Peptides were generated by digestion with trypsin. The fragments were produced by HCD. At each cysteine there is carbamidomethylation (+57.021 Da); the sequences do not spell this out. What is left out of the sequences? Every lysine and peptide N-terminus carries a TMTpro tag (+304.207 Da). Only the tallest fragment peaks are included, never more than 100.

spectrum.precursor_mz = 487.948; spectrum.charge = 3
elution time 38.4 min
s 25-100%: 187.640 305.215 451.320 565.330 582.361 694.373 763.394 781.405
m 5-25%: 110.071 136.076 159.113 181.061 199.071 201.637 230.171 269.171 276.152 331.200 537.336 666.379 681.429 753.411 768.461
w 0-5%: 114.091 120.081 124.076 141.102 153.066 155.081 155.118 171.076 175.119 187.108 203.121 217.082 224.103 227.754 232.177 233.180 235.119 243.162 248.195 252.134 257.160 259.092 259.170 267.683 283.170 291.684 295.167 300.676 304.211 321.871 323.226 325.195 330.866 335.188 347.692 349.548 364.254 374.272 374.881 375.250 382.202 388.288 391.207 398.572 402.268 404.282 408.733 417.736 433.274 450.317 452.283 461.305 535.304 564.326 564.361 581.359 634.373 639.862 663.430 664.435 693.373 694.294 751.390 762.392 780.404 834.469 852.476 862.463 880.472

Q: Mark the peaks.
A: Y immonium at 136.076, SV-28 internal at 159.113, SV internal at 187.108, ES-18 internal at 199.071, ES internal at 217.082, y2-17^2 at 283.170, y2^2 at 291.684, whole tag at 305.215, a1 at 374.272, b1 at 402.268, y1 at 451.320, a2 at 537.336, b2 at 565.330, y2 at 582.361, a3 at 666.379, y3 at 681.429, b3 at 694.373, a4 at 753.411, b4-18 at 763.394, y4 at 768.461, b4 at 781.405, a5 at 852.476, b5-18 at 862.463, b5 at 880.472

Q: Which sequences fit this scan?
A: {"PYESVMK": "85%"}

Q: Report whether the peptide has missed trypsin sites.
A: Zero missed sites.

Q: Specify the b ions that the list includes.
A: b1, b2, b3, b4 and b5.

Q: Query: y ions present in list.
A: y1, y2, y3 and y4.